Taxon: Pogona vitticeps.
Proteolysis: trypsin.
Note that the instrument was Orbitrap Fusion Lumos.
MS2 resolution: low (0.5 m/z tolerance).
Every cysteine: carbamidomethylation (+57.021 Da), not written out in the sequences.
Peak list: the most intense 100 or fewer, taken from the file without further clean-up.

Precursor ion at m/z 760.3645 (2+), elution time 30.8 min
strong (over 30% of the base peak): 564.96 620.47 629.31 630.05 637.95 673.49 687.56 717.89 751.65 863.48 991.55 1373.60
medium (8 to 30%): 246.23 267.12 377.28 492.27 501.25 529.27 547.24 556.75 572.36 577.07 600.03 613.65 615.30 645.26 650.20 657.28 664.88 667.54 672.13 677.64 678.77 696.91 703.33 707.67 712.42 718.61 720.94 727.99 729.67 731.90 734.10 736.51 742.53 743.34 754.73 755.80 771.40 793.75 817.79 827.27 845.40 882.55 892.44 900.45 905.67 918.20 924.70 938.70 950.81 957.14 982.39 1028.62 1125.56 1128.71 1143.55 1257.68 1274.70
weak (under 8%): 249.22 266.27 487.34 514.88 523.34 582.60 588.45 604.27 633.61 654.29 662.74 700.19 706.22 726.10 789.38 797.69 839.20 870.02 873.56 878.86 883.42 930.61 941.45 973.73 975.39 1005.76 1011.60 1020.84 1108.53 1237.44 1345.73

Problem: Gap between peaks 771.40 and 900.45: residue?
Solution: They sit 129.05 apart, and that matches glutamate (E) (residue mass 129.04).

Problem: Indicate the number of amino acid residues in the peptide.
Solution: Residues: 12.

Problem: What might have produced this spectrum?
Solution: FDEHKNEKDMVK 0.99

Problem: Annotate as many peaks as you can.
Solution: y2 (246.23), y3 (377.28), y8-H2O^2+ (487.34), y4 (492.27), a4 (501.25), b4 (529.27), y9^2+ (564.96), y5 (620.47), y10^2+ or a5 (629.31), b10^2+ (637.95), b5 (657.28), precursor-H2O^2+ (751.65), b6 (771.40), y7 (863.48), b7 (900.45), y8 (991.55), b8-NH3 (1011.60), b8 (1028.62), b9-H2O (1125.56), y9 (1128.71), b9 (1143.55), y10 (1257.68), b10 (1274.70), a11 (1345.73), b11 (1373.60)

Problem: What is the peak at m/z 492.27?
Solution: m/z 492.27 is due to y4, that is, the last 4 residues (DMVK), charge 1+.

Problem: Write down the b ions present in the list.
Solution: b4, b5, b6, b7, b8, b9, b10 and b11.